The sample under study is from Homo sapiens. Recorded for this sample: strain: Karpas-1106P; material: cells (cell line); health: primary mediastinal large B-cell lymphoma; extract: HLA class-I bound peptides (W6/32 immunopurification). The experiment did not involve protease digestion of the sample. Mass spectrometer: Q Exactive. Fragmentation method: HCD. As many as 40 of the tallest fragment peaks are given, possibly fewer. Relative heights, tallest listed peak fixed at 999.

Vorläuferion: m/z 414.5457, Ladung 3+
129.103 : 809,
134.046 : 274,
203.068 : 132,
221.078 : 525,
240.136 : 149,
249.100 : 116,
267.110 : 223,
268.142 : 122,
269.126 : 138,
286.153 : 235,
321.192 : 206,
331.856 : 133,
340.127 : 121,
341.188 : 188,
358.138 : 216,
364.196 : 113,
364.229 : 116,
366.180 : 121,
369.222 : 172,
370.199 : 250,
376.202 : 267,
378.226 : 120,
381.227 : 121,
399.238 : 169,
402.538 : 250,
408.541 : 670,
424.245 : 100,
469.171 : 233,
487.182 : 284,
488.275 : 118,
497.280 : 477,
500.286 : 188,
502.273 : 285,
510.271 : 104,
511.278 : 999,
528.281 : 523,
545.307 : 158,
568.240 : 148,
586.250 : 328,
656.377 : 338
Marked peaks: y1 (134.05), y2-H2O (203.07), y2 (221.08), int EH-H2O (249.10), int EH (267.11), b2-H2O (268.14), b2-NH3 (269.13), b2 (286.15), y3-H2O (340.13), y3 (358.14), int VEH (366.18), b6-H2O(2+) (369.22), b6(2+) (378.23), b3-H2O (381.23), b3 (399.24), precursor-H2O(3+) (408.54), y4-H2O (469.17), y4 (487.18), a4 (500.29), b8-H2O(2+) (502.27), b4-H2O (510.27), b8(2+) (511.28), b4 (528.28), y5-H2O (568.24), y5 (586.25), b5 (656.38)
Peptide: ERIEKVEHSD (99%)
Calculated mass: 1240.6048 Da | Precursor error: +8.4 ppm | Matched intensity: 67% | Cleavages seen: 8 of 9 | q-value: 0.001 | Protein match: Beta-2-microglobulin (B2M, P61769) | Order not shown by the fragments: E1-R2